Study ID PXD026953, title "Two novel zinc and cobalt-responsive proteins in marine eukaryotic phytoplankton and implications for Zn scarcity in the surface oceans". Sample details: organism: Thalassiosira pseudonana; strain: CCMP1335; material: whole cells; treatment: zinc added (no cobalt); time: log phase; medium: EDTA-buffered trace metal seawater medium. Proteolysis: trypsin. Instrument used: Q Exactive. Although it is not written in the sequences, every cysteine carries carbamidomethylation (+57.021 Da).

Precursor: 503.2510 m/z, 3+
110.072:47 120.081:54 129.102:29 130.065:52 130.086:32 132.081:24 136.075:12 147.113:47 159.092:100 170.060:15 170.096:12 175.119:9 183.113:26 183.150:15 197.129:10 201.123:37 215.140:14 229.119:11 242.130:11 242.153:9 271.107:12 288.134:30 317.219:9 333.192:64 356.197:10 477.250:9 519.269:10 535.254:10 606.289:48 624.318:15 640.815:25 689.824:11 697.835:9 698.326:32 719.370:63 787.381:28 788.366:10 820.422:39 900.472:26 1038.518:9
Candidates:
1. LDNGAHIYFCGLK (prob. 99%)
Elemental formula: C68H102N18O19S; Matched intensity: 36%; Cleavages seen: 9 of 12; Precursor neutral mass: 1506.731 Da; Residues the ladder does not order: N3-A5, G11-L12
What each peak is:
147.113  y1
317.219  y3
477.250  y4
624.318  y5
787.381  y6
900.472  y7
519.269  y8++
697.835  y12++
229.119  b2
129.102  y1-H2O
130.086  y1-NH3
201.123  a2
110.072  imm. H
120.081  imm. F
136.075  imm. Y